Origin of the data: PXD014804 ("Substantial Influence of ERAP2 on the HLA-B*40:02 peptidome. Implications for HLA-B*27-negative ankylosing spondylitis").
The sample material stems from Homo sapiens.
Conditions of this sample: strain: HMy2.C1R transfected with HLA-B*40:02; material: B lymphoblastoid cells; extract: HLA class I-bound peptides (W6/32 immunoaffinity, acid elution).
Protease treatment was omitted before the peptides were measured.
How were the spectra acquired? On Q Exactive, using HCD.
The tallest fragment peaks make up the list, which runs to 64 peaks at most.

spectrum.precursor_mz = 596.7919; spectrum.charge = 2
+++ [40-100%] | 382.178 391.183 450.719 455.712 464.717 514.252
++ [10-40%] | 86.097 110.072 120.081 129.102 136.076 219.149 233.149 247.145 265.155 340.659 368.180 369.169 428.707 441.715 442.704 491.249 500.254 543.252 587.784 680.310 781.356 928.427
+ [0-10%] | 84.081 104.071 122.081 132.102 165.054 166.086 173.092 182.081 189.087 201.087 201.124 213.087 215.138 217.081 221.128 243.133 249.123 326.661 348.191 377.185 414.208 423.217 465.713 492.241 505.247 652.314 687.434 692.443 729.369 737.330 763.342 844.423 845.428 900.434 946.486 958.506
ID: REQEHTFVF
Assignment confidence: almost certain
Not ruled out: none
Modified residues: none | Molecular formula: C54H77N15O16 | Calculated mass: 1191.5673 Da | Error: +1.7 ppm | Explained intensity: 59% | Backbone bonds with an ion: 6 of 8 | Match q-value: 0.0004 | Protein: Band 4.1-like protein 4B (EPB41L4B, Q9H329) | Residues: 335-343 | Taxon: Homo sapiens | Measured neutral mass: 1191.569 Da | Residues whose order the peaks leave open: R1-Q3
Explained peaks: 166.086 [y1]; 265.155 [y2]; 414.208 [b3]; 543.252 [b4]; 680.310 [b5]; 340.659 [b5²⁺]; 781.356 [b6]; 391.183 [b6²⁺]; 928.427 [b7]; 464.717 [b7²⁺]; 514.252 [b8²⁺]; 247.145 [y2-H2O]; 763.342 [b6-H2O]; 382.178 [b6-H2O²⁺]; 455.712 [b7-H2O²⁺]; 505.247 [b8-H2O²⁺]; 652.314 [a5]; 900.434 [a7]; 587.784 [precursor-H2O²⁺]; 221.128 [internal-TF-CO]; 249.123 [internal-TF]; 348.191 [internal-TFV]; 110.072 [imm H]; 120.081 [imm F]